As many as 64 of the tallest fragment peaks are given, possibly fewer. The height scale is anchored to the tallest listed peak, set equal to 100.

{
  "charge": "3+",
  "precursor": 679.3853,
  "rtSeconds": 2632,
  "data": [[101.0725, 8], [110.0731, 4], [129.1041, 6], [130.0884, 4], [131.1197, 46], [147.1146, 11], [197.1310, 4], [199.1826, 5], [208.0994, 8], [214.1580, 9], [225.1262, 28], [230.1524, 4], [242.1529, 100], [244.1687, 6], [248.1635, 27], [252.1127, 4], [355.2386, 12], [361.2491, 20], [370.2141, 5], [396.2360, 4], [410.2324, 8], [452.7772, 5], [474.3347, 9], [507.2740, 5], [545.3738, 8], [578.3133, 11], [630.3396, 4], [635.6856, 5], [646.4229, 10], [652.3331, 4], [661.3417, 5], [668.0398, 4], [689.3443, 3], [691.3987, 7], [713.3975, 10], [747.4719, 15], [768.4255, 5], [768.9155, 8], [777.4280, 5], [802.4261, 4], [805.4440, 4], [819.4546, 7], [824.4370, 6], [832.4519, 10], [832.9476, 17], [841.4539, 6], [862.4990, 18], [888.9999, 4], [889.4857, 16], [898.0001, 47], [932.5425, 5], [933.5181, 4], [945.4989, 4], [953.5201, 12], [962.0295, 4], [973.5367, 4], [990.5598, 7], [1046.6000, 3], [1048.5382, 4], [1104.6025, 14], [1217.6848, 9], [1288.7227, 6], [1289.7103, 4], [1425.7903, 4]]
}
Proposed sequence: LQIQQHALNQDTTAIITK
Probability correct: 50%
Runners-up: LQIQQHAINQDTTAIITK, 50%
Leucine and isoleucine cannot be told apart here.
Measured neutral mass: 2035.134 Da
Marked peaks under the best match: 147.1146: y1 | 248.1635: y2 | 361.2491: y3 | 474.3347: y4 | 545.3738: y5 | 646.4229: y6 | 747.4719: y7 | 862.4990: y8 | 990.5598: y9 | 1104.6025: y10 | 1217.6848: y11 | 1288.7227: y12 | 1425.7903: y13 | 713.3975: y13++ | 777.4280: y14++ | 841.4539: y15++ | 898.0001: y16++ | 962.0295: y17++ | 242.1529: b2 | 355.2386: b3 | 819.4546: b7 | 410.2324: b7++ | 932.5425: b8 | 129.1041: y1-H2O | 130.0884: y1-NH3 | 230.1524: y2-H2O | 973.5367: y9-NH3 | 768.4255: y14-H2O++ | 768.9155: y14-NH3++ | 832.4519: y15-H2O++ | 832.9476: y15-NH3++ | 888.9999: y16-H2O++ | 889.4857: y16-NH3++ | 953.5201: y17-NH3++ | 225.1262: b2-NH3 | 802.4261: b7-NH3 | 214.1580: a2 | 370.2141: int. QIQ | 507.2740: int. IQQH | 101.0725: immonium Q | 110.0731: immonium H

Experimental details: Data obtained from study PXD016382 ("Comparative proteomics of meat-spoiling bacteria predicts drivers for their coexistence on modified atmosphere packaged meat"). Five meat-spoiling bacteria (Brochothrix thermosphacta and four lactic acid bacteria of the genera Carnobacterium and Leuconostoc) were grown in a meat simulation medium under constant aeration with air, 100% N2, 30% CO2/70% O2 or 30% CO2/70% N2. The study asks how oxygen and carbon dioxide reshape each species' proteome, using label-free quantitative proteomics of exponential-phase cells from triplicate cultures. Sample details: material: bacterial cells; medium: meat simulation medium; time: exponential growth phase. The protease here was trypsin. Run on Q Exactive HF-X, fragmented with HCD.